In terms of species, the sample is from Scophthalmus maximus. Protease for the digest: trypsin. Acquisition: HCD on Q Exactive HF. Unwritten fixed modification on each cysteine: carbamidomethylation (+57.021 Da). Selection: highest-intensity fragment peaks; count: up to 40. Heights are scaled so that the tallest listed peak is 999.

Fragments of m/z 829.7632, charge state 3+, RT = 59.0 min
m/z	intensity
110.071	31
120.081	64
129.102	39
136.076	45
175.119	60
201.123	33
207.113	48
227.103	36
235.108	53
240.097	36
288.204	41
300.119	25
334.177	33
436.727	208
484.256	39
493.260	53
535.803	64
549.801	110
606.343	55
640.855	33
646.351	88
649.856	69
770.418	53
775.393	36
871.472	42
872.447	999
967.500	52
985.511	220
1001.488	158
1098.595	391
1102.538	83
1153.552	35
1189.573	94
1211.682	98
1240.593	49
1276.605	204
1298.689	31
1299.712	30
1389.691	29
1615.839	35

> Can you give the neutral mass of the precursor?
2486.268 Da, which is the difference m/z − 1.00728 multiplied by 3.

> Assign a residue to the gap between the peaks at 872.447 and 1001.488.
Subtraction gives 129.041, which matches the residue mass of glutamate (E) (129.043).

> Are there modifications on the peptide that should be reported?
No reportable modification.

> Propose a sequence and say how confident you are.
SFVVSHITNILSSTEPETQELR
Confidence in the match: high, 99%

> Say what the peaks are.
110.07: Imm-H; 120.08: Imm-F; 175.12: y1; 201.12: LS internal; 207.11: a2; 227.10: EP internal; 235.11: b2; 288.20: y2; 334.18: b3; 436.73: y7^2; 484.26: b9-H2O^2; 493.26: b9^2; 549.80: b10^2; 606.34: b11^2; 640.86: b12-H2O^2; 646.35: y5; 649.86: b12^2; 770.42: b7; 775.39: y6; 871.47: b8; 872.45: y7; 967.50: b9-H2O; 985.51: b9; 1001.49: y8; 1098.60: b10; 1102.54: y9; 1189.57: y10; 1211.68: b11; 1276.61: y11; 1389.69: y12; 1615.84: b15